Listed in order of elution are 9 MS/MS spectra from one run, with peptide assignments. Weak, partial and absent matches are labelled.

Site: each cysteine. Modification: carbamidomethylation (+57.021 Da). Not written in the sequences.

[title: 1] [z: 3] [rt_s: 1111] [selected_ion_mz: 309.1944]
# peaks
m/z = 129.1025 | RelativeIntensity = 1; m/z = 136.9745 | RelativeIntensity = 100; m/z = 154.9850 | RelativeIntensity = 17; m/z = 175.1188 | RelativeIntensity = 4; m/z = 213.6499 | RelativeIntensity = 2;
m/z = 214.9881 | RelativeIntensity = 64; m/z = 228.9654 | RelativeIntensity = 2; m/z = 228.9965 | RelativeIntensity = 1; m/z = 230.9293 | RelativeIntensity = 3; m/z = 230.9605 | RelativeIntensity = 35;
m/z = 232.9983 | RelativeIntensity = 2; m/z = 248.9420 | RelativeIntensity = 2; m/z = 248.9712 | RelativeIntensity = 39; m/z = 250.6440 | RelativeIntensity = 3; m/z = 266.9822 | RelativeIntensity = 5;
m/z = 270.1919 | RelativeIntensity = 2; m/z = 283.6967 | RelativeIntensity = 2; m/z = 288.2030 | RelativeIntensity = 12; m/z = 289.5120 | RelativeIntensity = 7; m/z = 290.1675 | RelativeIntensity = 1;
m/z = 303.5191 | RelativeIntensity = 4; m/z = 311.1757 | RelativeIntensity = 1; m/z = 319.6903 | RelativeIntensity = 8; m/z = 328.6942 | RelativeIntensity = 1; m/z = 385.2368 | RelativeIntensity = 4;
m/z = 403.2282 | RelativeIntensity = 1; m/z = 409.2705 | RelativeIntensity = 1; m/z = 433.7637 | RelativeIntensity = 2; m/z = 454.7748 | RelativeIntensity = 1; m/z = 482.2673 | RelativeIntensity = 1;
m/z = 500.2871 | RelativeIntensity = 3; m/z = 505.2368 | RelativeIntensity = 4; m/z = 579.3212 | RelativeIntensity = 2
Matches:
  RLRPDLR (probable, 90%)
Explained intensity: 14% | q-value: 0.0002 | Residues the ladder does not order: none
Assignments:
* 288.2030 = y2
* 319.6903 = b5++
* 303.5191 = precursor-NH3+++
* 385.2368 = y6++
* 175.1188 = y1
* 500.2871 = y4
* 250.6440 = y4++
* 213.6499 = b3++
* 270.1919 = b2
* 482.2673 = y4-H2O
* 403.2282 = y3
* 409.2705 = b3-NH3
* 328.6942 = y5++
* 311.1757 = b5-NH3++

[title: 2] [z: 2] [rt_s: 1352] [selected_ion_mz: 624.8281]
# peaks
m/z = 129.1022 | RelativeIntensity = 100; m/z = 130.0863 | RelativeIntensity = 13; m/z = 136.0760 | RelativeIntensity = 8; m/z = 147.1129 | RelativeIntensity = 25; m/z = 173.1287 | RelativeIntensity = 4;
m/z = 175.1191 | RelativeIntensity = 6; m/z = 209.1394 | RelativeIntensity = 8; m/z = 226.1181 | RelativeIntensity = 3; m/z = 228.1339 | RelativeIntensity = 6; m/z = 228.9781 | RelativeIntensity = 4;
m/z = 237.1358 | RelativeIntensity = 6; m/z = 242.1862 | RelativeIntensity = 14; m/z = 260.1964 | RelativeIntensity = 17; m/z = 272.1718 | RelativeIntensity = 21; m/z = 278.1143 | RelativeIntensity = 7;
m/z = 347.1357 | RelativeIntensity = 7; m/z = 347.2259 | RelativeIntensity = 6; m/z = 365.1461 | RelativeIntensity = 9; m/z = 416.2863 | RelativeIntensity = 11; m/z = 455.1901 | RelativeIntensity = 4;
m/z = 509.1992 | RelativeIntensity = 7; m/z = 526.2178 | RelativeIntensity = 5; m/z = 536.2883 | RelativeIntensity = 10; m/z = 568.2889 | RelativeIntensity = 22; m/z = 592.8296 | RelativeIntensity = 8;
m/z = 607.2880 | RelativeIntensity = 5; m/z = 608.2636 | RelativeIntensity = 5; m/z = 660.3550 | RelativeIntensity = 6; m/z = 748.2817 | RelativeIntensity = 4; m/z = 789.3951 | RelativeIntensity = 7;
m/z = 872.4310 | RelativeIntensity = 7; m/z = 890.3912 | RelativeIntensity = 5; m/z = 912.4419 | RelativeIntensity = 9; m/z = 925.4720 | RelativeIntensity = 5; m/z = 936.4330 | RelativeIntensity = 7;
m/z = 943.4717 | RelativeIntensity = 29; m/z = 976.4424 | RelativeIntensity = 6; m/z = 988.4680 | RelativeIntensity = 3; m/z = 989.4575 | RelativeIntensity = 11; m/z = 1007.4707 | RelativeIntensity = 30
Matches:
  LKAM(+15.99)EEDGVLK (confident, 99%)
Explained intensity: 69% | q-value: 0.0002 | Residues the ladder does not order: E6-D7
Assignments:
* 129.1022 = y1-H2O
* 1007.4707 = y9
* 943.4717 = y9-CH4SO
* 147.1129 = y1
* 568.2889 = y10++
* 260.1964 = y2
* 242.1862 = b2
* 130.0863 = y1-NH3
* 416.2863 = y4
* 989.4575 = b9
* 536.2883 = y10-CH4SO++
* 592.8296 = precursor-CH4SO++
* 872.4310 = y8-CH4SO
* 789.3951 = y7
* 936.4330 = y8
* 660.3550 = y6
* 890.3912 = b8

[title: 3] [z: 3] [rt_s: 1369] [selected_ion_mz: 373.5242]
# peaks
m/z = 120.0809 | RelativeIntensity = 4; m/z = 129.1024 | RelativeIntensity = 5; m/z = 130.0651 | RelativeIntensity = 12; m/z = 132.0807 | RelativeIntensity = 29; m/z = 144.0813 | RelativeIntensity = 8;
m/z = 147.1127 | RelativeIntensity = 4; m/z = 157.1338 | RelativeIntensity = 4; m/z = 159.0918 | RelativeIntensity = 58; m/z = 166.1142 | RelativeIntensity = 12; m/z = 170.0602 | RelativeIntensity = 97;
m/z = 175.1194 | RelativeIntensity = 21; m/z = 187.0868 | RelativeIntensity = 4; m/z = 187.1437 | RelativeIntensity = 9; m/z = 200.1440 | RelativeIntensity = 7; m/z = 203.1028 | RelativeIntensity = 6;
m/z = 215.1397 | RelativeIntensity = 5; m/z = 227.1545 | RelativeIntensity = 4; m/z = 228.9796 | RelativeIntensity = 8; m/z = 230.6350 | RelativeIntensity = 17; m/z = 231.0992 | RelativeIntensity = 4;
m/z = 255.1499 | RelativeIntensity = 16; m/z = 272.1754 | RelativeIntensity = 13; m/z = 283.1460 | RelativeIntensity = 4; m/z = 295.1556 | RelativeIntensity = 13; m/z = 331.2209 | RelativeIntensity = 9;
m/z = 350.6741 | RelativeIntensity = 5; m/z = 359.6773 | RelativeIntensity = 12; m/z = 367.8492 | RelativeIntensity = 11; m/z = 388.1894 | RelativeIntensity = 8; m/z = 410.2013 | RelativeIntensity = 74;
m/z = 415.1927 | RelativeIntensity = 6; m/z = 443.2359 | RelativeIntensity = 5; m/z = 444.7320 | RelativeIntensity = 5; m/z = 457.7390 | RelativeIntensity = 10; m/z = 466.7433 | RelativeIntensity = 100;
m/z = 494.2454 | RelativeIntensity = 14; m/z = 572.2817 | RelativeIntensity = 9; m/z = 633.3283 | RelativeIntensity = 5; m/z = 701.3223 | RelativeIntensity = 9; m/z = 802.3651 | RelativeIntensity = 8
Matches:
  WLTEEERR (confident, 99%)
Explained intensity: 64% | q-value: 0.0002 | Residues the ladder does not order: none
Assignments:
* 466.7433 = y7++
* 410.2013 = y6++
* 159.0918 = immonium W
* 175.1194 = y1
* 230.6350 = y3++
* 272.1754 = a2
* 295.1556 = y4++
* 359.6773 = y5++
* 166.1142 = y2++
* 367.8492 = precursor-NH3+++
* 457.7390 = y7-H2O++
* 187.1437 = internal-LT-CO
* 701.3223 = y5-NH3
* 331.2209 = y2
* 572.2817 = y4-NH3
* 802.3651 = y6-NH3
* 203.1028 = internal-TE-CO
* 415.1927 = internal-EER
* 215.1397 = internal-LT
* 443.2359 = y3-NH3
* 350.6741 = y5-H2O++
* 231.0992 = internal-TE

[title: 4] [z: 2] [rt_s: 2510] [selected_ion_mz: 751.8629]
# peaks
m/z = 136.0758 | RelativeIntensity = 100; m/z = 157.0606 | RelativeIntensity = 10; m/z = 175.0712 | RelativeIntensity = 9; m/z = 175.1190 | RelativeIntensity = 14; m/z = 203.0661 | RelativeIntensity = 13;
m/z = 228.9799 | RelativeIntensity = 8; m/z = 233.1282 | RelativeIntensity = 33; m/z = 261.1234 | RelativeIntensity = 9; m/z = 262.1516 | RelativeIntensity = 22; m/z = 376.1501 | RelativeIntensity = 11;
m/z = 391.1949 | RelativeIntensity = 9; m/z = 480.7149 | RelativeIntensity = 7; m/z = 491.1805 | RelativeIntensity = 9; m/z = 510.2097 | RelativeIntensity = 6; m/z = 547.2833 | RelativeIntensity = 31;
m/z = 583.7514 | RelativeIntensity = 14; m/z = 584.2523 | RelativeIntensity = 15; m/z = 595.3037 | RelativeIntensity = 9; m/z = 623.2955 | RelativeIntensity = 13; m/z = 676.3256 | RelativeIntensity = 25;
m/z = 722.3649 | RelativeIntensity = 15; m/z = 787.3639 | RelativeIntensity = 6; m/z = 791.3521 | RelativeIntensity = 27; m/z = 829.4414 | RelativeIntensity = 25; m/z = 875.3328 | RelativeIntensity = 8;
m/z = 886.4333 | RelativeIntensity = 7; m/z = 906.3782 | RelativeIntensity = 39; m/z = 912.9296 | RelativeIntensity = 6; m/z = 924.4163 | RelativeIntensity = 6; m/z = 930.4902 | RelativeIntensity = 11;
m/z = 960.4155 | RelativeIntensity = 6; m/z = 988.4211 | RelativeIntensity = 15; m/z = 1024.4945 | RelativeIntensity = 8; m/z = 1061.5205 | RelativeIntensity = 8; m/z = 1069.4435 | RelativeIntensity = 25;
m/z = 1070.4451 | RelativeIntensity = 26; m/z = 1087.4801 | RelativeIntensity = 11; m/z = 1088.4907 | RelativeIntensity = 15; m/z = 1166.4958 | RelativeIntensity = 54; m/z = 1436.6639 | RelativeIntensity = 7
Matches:
  ENPTMTPVELSER (probable, 90%)
Explained intensity: 10% | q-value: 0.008 | Residues the ladder does not order: E1-T4, P7-L10, S11-E12
Assignments:
* 829.4414 = y7
* 175.1190 = y1
* 930.4902 = y8
* 391.1949 = y3
* 1061.5205 = y9

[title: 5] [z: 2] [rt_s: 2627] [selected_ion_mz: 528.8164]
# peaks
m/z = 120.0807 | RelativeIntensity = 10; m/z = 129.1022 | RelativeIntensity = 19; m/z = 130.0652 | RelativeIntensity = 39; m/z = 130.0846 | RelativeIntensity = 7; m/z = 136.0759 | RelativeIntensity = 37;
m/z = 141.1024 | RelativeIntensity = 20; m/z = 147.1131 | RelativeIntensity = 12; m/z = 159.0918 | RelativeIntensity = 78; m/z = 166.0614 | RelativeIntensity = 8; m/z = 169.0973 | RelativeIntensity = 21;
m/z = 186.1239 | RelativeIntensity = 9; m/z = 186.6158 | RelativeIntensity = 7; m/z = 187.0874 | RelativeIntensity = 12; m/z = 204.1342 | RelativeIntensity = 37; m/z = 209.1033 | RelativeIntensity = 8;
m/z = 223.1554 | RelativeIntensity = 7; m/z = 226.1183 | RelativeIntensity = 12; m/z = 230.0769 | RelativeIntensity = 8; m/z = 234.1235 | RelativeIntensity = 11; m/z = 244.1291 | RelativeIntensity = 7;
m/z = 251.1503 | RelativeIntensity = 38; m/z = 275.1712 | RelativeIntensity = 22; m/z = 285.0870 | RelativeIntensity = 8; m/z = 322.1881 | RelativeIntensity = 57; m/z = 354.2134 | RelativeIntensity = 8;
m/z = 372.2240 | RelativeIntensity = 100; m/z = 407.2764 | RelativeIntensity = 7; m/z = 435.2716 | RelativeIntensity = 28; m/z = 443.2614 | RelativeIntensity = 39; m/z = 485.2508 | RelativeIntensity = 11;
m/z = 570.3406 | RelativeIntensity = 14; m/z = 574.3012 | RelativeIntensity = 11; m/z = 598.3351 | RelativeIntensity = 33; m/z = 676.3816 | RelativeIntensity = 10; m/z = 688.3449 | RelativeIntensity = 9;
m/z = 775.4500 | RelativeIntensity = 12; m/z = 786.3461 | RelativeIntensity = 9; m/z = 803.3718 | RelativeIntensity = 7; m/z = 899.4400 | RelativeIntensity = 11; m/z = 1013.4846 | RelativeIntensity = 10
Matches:
  APIVMVVATR (likely, 70%)
Assignments:
* 169.0973 = b2
* 141.1024 = a2
* 775.4500 = y7
* 676.3816 = y6
Likely interfering peptide: LHALYWDNMAPAGK (3+), giving y1 147.1131, y2 204.1342, b2 251.1503, y3 275.1712, b3 322.1881, y4 372.2240, b4 435.2716, y5 443.2614, y6 574.3012, b5 598.3351, y7 688.3449, y8 803.3718, b7 899.4400, b8 1013.4846

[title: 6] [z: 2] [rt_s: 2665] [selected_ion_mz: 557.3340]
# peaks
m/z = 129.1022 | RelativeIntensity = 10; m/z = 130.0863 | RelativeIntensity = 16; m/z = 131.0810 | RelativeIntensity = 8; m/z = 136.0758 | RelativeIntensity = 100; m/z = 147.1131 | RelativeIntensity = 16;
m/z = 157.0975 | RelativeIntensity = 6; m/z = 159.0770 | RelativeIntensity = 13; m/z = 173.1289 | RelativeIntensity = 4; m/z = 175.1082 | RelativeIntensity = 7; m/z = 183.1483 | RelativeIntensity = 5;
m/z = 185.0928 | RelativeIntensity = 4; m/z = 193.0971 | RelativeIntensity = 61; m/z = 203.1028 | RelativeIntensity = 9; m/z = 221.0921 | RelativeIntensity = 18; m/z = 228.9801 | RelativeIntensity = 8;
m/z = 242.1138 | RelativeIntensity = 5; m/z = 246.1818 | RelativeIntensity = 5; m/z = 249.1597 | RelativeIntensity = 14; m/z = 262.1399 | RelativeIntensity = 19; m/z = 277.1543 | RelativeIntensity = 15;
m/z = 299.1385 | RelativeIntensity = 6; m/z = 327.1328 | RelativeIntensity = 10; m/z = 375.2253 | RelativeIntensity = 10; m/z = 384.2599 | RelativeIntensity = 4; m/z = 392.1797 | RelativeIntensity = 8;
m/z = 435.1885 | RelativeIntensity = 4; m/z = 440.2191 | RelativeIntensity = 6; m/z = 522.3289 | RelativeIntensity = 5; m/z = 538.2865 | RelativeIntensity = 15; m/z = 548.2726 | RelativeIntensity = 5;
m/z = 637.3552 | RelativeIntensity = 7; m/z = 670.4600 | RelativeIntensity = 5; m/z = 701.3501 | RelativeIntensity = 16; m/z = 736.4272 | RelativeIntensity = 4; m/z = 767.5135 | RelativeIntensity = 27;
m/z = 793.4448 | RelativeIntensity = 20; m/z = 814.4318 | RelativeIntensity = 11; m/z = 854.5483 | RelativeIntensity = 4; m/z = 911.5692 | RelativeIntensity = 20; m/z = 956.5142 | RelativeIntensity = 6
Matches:
  TTGSPIAVIVR (probable, 90%)
Explained intensity: 16% | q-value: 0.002 | Residues the ladder does not order: I6-R11
Assignments:
* 767.5135 = y7
* 911.5692 = y9
* 203.1028 = b2
* 175.1082 = a2
* 670.4600 = y6
* 242.1138 = b3-H2O
* 185.0928 = b2-H2O
* 384.2599 = y7++
* 854.5483 = y8

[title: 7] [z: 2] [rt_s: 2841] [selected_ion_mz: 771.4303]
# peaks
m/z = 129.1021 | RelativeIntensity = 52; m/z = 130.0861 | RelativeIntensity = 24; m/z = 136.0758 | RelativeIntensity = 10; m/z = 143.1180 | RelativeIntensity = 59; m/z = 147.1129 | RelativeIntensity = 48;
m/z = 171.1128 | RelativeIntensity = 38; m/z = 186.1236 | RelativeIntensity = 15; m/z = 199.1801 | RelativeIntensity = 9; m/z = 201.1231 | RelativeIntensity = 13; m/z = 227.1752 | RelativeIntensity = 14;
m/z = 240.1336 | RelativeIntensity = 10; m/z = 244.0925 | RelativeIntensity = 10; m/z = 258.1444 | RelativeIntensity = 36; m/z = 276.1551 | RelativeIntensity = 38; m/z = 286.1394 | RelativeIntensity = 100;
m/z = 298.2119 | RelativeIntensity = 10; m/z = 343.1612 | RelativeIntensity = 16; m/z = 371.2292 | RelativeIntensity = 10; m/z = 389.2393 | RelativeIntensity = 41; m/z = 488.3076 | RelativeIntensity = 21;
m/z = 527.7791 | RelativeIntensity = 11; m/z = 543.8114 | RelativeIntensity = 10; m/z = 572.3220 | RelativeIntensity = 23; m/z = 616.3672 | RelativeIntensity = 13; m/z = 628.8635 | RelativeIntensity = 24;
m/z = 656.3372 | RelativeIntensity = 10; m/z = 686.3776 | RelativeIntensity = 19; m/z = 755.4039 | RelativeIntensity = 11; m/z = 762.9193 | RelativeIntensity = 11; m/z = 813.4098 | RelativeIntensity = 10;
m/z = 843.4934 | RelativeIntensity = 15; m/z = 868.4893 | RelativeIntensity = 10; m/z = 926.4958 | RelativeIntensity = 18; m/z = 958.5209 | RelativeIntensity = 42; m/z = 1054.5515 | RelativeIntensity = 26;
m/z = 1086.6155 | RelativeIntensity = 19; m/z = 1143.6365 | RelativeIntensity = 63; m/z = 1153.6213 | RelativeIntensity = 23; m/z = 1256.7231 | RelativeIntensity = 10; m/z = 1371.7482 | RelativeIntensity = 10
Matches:
  GLDLGKDNLQVLEK (confident, 99%)
Explained intensity: 89% | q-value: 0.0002 | Residues the ladder does not order: G1-L2
Assignments:
* 286.1394 = b3
* 1143.6365 = y10
* 143.1180 = a2
* 129.1021 = y1-H2O
* 147.1129 = y1
* 958.5209 = y8
* 389.2393 = y3
* 276.1551 = y2
* 171.1128 = b2
* 258.1444 = a3
* 1054.5515 = b10
* 130.0861 = y1-NH3
* 628.8635 = y11++
* 572.3220 = y10++
* 1153.6213 = b11
* 488.3076 = y4
* 1086.6155 = y9
* 686.3776 = y12++
* 926.4958 = b9
* 343.1612 = internal-DNL
* 186.1236 = internal-GK
* 843.4934 = y7
* 616.3672 = y5
* 762.9193 = precursor-NH3++
* 527.7791 = b10++
* 1371.7482 = y12
* 813.4098 = b8
* 543.8114 = y9++
* 1256.7231 = y11
* 371.2292 = y3-H2O

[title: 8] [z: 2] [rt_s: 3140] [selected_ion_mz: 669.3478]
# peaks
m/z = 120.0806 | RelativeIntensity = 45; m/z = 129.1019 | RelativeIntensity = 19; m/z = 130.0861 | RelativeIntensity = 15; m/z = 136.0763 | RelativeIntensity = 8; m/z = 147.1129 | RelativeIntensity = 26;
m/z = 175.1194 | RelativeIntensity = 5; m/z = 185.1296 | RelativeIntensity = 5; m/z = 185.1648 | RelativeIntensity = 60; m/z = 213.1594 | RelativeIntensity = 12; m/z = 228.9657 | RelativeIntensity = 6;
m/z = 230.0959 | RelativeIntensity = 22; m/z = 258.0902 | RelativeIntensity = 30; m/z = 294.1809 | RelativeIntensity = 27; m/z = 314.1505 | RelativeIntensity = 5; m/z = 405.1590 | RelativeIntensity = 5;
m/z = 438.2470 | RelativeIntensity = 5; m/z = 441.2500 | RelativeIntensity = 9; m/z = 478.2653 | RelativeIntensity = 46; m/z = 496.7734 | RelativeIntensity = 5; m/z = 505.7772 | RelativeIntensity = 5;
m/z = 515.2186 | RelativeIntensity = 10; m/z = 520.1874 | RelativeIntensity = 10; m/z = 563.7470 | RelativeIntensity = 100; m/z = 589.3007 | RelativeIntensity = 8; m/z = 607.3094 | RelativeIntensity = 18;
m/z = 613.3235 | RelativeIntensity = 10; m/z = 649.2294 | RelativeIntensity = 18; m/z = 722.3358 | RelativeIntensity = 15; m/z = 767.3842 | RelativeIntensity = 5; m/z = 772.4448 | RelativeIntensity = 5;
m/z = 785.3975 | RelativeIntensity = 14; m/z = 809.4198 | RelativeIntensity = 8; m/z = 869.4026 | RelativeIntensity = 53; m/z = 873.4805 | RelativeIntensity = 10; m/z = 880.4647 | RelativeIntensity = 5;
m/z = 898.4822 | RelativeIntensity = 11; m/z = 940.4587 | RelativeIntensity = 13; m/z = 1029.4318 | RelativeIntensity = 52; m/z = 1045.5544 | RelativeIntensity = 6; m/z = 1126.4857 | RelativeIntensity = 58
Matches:
  LANVMQELTYR (probable, 90%)
Explained intensity: 5% | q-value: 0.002 | Residues the ladder does not order: L1-A2, N3-V4, Q6-Y10
Assignments:
* 940.4587 = y7
* 136.0763 = immonium Y
* 809.4198 = y6
* 185.1296 = b2
* 175.1194 = y1

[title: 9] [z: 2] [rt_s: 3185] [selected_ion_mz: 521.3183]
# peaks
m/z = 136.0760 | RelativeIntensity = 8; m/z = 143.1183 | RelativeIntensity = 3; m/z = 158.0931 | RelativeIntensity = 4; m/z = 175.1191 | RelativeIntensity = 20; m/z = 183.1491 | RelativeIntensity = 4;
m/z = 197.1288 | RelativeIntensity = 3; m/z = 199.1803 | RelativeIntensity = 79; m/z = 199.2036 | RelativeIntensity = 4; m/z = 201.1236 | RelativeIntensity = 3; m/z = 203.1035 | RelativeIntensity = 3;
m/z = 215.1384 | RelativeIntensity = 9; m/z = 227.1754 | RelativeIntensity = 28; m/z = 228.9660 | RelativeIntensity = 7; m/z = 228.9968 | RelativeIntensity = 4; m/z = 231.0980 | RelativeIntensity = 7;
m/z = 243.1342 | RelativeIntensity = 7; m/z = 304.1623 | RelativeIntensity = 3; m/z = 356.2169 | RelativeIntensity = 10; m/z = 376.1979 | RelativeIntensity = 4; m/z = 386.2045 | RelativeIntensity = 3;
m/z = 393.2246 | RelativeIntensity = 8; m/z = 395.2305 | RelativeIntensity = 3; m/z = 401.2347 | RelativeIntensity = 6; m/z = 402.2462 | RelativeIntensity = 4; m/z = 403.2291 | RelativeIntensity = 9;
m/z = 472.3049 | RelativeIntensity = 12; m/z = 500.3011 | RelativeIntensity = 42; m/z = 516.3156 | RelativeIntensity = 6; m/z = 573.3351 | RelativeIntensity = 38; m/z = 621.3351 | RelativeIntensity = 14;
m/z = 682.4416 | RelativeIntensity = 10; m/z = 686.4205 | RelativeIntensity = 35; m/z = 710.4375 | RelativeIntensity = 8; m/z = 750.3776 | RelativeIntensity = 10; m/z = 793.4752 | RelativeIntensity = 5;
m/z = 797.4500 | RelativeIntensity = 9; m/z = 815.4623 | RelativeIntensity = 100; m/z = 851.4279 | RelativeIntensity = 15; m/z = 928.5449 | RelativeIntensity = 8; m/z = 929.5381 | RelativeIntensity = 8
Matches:
  LIELGLVER (confident, 99%)
Explained intensity: 65% | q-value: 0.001 | Residues the ladder does not order: none
Assignments:
* 815.4623 = y7
* 199.1803 = a2
* 573.3351 = y5
* 686.4205 = y6
* 227.1754 = b2
* 175.1191 = y1
* 356.2169 = b3
* 797.4500 = y7-H2O
* 403.2291 = y3
* 215.1384 = internal-IE-CO
* 928.5449 = y8
* 243.1342 = internal-IE
* 516.3156 = y4
* 158.0931 = y1-NH3
* 304.1623 = y2
* 386.2045 = y3-NH3

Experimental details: For digestion, trypsin was used. Fragmentation was carried out by HCD, with Orbitrap Exploris 480 as the instrument.